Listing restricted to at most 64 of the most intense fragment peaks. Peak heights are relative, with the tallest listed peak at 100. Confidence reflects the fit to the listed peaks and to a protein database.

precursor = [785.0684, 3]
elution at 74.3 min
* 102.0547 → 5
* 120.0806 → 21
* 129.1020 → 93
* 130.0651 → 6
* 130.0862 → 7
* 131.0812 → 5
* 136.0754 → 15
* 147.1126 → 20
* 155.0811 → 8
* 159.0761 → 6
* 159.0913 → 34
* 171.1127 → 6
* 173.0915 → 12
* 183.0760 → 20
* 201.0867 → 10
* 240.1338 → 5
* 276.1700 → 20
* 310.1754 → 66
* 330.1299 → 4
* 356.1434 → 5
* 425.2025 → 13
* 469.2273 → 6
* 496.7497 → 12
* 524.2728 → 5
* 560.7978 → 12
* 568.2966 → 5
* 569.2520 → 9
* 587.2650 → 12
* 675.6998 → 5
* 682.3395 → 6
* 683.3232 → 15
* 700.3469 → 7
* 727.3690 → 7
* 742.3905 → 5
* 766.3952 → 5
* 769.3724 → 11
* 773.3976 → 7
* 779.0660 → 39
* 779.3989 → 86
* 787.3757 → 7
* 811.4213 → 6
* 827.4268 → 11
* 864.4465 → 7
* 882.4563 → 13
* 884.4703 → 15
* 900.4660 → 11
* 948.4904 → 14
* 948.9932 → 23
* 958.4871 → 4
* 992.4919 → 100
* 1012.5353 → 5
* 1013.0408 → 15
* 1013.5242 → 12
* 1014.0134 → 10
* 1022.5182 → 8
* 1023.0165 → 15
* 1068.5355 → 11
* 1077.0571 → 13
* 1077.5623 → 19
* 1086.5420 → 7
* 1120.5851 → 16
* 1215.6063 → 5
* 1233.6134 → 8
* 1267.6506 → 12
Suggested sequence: [Acetyl]-SAEKEISLWFKPEELVDYK
Match probability: 0.99
Modified residues: acetylation on the N-terminus
Chemical formula: C110H165N23O34
Calculated mass: 2352.1889 Da
Share of listed intensity explained: 88%
Cleavages seen: 15 of 18
Source protein: Nucleoside diphosphate kinase B (NME2, P22392)
Protein positions: 125-143
Species: Homo sapiens
Measured neutral mass: 2352.183 Da
Fragment assignments: y8 992.4919, y1-18 129.1020, p-17(3+) 779.3989, y2 310.1754, p-18(3+) 779.0660, imm W 159.0913, y15(2+)+i 948.9932, imm F 120.0806, b2-18 183.0760, y1 147.1126, internal-FK 276.1700, y17(2+)+i 1077.5623, y9 1120.5851, b6-17 683.3232, b17(2+)+i 1023.0165, imm Y 136.0754, y15(2+) 948.4904, b8-18 882.4563, y3 425.2025, y17(2+) 1077.0571, b5 587.2650, a2 173.0915, y10 1267.6506, y8(2+) 496.7497, y9(2+) 560.7978, y13(2+) 827.4268, b8 900.4660, b9-18 1068.5355, b7-18 769.3724, b2 201.0867, b5-18 569.2520, b17(2+) 1022.5182, b10 1233.6134, y1-17 130.0862, b6 700.3469, y11(2+) 727.3690, b9 1086.5420, b7 787.3757, b6-18 682.3395, internal-PEEL 469.2273, y16(2+) 1012.5353, b10-18 1215.6063, y4 524.2728, a1 102.0547, y6 766.3952, internal-PEE 356.1434, internal-PEELV 568.2966, b3 330.1299

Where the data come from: The sample comes from Homo sapiens. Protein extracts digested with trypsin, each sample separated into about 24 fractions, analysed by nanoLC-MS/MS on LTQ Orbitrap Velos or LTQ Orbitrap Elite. Enzyme: trypsin. The technique used to fragment the peptides was HCD.